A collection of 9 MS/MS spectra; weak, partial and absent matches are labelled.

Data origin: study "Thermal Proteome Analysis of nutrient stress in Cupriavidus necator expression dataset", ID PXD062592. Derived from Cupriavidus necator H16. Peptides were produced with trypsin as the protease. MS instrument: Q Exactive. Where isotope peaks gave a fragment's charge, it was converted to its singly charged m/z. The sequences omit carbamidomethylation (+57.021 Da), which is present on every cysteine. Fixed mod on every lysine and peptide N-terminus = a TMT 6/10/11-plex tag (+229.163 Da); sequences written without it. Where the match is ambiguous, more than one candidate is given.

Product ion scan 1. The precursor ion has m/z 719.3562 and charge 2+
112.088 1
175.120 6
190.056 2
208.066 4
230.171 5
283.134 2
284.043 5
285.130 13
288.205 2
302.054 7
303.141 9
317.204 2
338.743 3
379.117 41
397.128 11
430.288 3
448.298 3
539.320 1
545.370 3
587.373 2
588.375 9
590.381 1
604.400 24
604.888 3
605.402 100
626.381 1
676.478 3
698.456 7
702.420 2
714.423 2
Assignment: none found

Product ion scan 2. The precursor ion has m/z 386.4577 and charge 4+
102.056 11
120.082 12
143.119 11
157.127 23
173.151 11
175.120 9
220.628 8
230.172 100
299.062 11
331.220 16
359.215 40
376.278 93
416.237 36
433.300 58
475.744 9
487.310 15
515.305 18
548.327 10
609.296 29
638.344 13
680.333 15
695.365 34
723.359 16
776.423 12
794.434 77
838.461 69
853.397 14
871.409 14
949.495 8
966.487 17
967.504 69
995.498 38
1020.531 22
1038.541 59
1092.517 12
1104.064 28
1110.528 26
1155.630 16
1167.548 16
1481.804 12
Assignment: unknown

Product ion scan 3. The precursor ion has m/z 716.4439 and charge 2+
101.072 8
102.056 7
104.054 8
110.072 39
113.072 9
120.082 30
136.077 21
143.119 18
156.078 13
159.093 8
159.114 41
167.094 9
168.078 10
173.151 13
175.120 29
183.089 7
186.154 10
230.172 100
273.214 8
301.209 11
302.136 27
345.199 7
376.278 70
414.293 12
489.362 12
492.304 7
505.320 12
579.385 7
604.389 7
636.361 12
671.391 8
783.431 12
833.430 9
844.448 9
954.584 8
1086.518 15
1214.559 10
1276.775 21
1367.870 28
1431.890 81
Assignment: DGTLVEVLK
Probability correct: 55%
Not ruled out: none in contention
Matched peaks: 376.278 y1+, 489.362 y2+, 345.199 b1+, 844.448 b6+, 1431.890 parent+, 102.056 imm E, 230.172 cleaved tag

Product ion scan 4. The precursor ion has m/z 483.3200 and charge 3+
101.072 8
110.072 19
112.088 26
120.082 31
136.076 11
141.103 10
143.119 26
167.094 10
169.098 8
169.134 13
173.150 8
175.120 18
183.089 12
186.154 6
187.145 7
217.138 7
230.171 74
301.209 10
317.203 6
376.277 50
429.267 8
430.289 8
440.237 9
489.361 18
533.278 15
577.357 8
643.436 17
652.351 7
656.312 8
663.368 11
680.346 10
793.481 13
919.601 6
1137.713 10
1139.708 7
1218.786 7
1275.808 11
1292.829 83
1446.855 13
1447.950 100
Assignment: SLVGEKK
Probability correct: 70%
Not ruled out: none in contention
Matched peaks: 376.277 y1+, 919.601 y4+, 317.203 b1+, 430.289 b2+, 1447.950 parent+, 230.171 cleaved tag

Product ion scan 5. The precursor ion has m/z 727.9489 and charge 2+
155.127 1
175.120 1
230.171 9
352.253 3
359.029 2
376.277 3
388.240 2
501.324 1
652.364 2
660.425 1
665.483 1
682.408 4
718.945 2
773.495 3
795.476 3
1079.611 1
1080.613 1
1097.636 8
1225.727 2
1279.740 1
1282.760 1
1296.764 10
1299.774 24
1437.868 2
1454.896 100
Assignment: no reliable match

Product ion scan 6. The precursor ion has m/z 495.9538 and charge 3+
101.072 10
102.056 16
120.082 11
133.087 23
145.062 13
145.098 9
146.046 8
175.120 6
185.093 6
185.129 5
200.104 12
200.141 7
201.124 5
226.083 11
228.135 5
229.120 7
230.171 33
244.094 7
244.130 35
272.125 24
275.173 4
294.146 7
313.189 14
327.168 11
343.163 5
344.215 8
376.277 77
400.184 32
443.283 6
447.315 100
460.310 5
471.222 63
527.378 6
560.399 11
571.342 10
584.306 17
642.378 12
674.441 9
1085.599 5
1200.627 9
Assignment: unassigned

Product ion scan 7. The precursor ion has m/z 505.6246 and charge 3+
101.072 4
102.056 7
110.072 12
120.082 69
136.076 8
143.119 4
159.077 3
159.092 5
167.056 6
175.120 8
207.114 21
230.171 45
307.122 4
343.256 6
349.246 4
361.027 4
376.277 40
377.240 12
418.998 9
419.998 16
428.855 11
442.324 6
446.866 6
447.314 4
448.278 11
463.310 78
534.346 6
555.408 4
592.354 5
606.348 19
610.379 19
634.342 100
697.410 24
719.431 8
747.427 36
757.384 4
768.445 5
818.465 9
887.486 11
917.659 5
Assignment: not identified

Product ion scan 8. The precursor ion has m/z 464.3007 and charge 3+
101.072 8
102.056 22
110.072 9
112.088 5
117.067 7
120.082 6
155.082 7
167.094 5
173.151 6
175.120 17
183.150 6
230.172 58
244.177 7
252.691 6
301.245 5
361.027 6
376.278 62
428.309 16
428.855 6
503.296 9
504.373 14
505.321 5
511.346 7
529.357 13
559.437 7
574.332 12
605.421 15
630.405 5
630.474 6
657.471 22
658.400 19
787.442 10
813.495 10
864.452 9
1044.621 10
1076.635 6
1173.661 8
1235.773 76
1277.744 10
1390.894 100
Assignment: no peptide assigned

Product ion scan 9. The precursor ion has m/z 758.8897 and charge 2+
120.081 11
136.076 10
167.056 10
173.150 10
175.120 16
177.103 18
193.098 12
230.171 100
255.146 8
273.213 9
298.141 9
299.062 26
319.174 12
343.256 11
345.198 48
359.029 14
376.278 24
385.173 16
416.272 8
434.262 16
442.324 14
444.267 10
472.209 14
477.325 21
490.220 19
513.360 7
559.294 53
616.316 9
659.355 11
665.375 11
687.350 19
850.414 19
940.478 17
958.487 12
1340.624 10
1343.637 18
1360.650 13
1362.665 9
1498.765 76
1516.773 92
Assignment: DVDSAYM(ox)NK
Probability correct: 55%
Not ruled out: none in contention
Matched peaks: 376.278 y1+, 958.487 y6+, 345.198 b1+, 444.267 b2+, 559.294 b3+, 940.478 y6-H2O+, 416.272 a2+, 1516.773 parent+, 136.076 imm Y, 230.171 cleaved tag